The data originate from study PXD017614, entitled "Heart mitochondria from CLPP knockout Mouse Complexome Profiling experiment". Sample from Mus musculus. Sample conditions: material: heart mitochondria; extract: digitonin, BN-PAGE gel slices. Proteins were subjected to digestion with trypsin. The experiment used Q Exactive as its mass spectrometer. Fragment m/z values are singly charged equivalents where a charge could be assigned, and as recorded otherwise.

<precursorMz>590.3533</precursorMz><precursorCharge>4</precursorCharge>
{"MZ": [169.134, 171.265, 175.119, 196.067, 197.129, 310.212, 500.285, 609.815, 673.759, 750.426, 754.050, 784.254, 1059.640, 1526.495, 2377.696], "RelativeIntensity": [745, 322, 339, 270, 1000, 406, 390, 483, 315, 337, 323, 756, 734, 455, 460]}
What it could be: {"KWTTTTLGLLAIPVIIHPIDR": "60%"}
Precursor neutral mass: 2357.384 Da
Peaks accounted for:
175.119 y1
310.212 internal-IPV
500.285 y4
750.426 y6
1059.640 y9